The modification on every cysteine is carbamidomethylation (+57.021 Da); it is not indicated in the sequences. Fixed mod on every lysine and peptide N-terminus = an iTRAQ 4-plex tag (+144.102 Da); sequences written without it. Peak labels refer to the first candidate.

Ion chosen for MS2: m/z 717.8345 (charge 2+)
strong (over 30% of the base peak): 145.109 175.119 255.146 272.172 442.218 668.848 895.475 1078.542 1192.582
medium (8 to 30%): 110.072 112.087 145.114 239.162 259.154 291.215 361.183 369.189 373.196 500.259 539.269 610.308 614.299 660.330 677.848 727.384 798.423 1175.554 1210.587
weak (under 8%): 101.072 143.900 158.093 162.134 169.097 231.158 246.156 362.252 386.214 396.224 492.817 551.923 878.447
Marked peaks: 175.119 -> y1; 272.172 -> y2; 386.214 -> y3; 500.259 -> y4; 614.299 -> y5; 727.384 -> y6; 798.423 -> y7; 895.475 -> y8; 259.154 -> b1; 373.196 -> b3; 158.093 -> y1-NH3; 255.146 -> y2-NH3; 369.189 -> y3-NH3; 878.447 -> y8-NH3; 1078.542 -> y11-H3PO4; 442.218 -> b4-H3PO4; 539.269 -> b5-H3PO4; 610.308 -> b6-H3PO4; 231.158 -> a1; 668.848 -> precursor-H3PO4++; 169.097 -> int. PA; 396.224 -> int. PALN; 112.087 -> Imm-R-NH3; 145.109 -> tag ion
Best hit: NGGS[Phospho]PALNNNPR [0.99]
Modified residues: phosphorylation on S4
Molecular formula: C52[13C]3H92N20[15N]O22P
Theoretical neutral mass: 1433.6534 Da
Precursor mass error: +0.7 ppm
Intensity explained: 70%
Protein's organism: Mus musculus
Neutral mass: 1433.654 Da

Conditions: The sample derives from Mus musculus. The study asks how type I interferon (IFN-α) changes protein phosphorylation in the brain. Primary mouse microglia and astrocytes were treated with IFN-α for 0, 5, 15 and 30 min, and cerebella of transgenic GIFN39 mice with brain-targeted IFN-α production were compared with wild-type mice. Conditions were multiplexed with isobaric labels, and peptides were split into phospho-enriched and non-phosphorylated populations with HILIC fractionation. Sample details: material: primary astrocytes; extract: singly phosphorylated peptides; fraction: 2. The proteins underwent trypsin digestion. The instrument used was Q Exactive.